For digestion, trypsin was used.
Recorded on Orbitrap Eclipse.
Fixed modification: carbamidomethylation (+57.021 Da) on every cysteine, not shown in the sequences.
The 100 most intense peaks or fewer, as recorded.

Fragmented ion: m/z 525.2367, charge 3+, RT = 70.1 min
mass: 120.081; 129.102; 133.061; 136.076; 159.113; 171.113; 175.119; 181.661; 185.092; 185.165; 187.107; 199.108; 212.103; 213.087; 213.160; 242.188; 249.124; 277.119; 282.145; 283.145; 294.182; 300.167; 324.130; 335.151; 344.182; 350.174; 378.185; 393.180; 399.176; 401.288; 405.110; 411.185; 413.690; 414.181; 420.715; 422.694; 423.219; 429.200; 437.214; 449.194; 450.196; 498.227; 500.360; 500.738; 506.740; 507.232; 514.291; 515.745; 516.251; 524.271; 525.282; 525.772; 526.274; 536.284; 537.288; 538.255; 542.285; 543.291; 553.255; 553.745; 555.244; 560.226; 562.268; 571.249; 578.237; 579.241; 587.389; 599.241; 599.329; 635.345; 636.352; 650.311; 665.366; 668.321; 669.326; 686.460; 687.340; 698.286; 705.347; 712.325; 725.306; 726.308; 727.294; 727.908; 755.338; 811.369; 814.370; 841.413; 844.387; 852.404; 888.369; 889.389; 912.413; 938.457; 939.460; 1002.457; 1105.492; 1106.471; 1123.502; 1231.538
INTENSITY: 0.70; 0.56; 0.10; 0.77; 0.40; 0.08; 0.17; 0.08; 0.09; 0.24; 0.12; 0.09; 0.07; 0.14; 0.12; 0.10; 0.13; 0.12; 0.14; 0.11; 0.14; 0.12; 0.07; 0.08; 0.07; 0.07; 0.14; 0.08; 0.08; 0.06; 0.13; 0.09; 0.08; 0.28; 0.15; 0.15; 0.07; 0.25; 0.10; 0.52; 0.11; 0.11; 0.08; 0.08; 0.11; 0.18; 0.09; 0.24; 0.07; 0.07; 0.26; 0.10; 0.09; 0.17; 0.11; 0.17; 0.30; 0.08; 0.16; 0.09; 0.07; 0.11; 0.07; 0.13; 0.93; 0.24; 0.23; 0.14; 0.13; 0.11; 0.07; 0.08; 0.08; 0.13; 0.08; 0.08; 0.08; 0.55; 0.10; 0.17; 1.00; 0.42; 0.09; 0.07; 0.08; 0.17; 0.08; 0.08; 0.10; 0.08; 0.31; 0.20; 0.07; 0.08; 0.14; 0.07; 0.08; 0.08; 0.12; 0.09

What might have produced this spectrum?
GSPTTELYFENCR
Estimated probability: 0.99

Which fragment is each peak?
{"120.081": "Imm-F", "136.076": "Imm-Y", "175.119": "y1", "335.151": "y2", "344.182": "internal-TEL", "429.200": "internal-PTTE", "449.194": "y3", "450.196": "y3 iso1", "542.285": "internal-PTTEL", "543.291": "internal-PTTEL iso1", "555.244": "b6-H2O", "560.226": "y4-H2O", "578.237": "y4", "579.241": "y4 iso1", "668.321": "b7-H2O", "669.326": "b7-H2O iso1", "705.347": "internal-PTTELY", "725.306": "y5", "726.308": "y5 iso1", "888.369": "y6", "1231.538": "y9"}
Another precursor seems to contribute: HADIVVPTTTSFER (3+, m/z 524.94): b3 324.130, b4 437.214, b5 536.284, y8 938.457